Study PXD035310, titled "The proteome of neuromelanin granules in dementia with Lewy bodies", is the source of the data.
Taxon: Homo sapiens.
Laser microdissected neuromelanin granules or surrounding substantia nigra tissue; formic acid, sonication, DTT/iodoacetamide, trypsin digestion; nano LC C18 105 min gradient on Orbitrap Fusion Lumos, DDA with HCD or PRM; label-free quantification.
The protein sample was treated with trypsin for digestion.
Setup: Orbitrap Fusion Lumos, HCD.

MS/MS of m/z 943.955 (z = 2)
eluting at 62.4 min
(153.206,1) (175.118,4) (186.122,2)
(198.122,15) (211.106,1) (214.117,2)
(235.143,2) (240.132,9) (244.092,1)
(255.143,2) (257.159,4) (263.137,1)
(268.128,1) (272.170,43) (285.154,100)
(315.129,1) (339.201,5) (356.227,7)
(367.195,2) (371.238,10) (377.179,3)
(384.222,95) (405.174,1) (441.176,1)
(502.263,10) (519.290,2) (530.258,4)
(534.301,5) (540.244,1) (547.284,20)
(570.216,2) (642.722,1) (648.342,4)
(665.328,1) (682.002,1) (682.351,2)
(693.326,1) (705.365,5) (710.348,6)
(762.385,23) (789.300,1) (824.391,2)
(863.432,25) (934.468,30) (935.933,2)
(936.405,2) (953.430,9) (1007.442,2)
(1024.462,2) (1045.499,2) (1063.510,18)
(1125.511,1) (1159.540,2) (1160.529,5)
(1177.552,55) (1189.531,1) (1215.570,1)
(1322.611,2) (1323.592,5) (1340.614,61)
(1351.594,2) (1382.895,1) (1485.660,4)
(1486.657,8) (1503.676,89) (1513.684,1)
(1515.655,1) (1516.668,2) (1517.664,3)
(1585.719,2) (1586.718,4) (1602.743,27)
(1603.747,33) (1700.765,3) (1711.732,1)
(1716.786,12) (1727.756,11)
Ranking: {"(cam)-INVYYNEATGGNYVPR": "toss-up"}
Precursor neutral mass: 1885.895 Da
Fragment ions:
ion	m/z
y1	175.118
int. NV-CO	186.122
int. NV	214.117
int. VY-CO	235.143
int. NE	244.092
y2-NH3	255.143
a2	257.159
int. VY	263.137
b2-NH3	268.128
y2	272.170
b2	285.154
int. NEA	315.129
a3	356.227
b3-NH3	367.195
y3	371.238
int. NVY	377.179
b3	384.222
int. YYN	441.176
a4	519.290
b4-NH3	530.258
y4	534.301
int. NVYY	540.244
b4	547.284
int. YYNE	570.216
y5	648.342
a5	682.351
b5-NH3	693.326
y6	705.365
b5	710.348
y7	762.385
b6	824.391
y8	863.432
y9	934.468
b7-NH3	936.405
b7	953.430
b8-NH3	1007.442
b8	1024.462
y10-H2O	1045.499
y10	1063.510
b9	1125.511
y11-H2O	1159.540
y11-NH3	1160.529
y11	1177.552
y12-H2O	1322.611
y12-NH3	1323.592
y12	1340.614
y13-H2O	1485.660
y13-NH3	1486.657
y13	1503.676
b13	1516.668
b13 M+1	1517.664
y14-NH3	1585.719
y14-NH3 M+1	1586.718
y14	1602.743
y14 M+1	1603.747
y15	1716.786